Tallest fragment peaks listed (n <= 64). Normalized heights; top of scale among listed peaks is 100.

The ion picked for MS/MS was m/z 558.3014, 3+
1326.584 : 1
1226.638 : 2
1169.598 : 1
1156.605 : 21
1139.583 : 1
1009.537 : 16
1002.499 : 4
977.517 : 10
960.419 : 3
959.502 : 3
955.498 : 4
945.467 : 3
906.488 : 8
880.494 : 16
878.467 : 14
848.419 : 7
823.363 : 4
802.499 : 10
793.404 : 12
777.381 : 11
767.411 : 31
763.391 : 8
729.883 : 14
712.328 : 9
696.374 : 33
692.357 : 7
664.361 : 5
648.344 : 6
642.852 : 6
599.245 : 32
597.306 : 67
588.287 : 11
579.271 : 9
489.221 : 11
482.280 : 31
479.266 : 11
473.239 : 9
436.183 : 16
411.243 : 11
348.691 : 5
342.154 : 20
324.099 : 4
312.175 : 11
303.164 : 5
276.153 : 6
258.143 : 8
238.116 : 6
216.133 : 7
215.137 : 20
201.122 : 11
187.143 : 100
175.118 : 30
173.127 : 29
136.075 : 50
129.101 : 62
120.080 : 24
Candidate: TLSSKFELAVDAVHR
Chance of being right: 99%
Mods: none
Formula: C74H121N21O23
Theoretical neutral mass: 1671.8944 Da
Precursor error: -7.2 ppm
Intensity explained: 60%
Protein: Ataxin-2-like protein (ATXN2L, Q8WWM7)
Protein positions: 151-165
Taxon: Homo sapiens
Stretches of unproven order: T1-L2
Interpreted peaks: y1 = 175.12, y2 = 312.18, y3 = 411.24, y4 = 482.28, y5 = 597.31, y6 = 696.37, y6++ = 348.69, y7 = 767.41, y8 = 880.49, y9 = 1009.54, y10 = 1156.61, y11++ = 642.85, y13++ = 729.88, b2 = 215.14, b6 = 664.36, b7 = 793.40, b8 = 906.49, b9 = 977.52, y10-NH3 = 1139.58, a2 = 187.14, int. LS-CO = 173.13, int. LS = 201.12, int. SK = 216.13, int. SSK = 303.16, immonium F = 120.08

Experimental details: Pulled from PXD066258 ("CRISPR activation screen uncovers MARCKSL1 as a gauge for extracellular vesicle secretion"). organism=Homo sapiens. Enzyme used for proteolysis: trypsin. MS2 fragmentation method: HCD.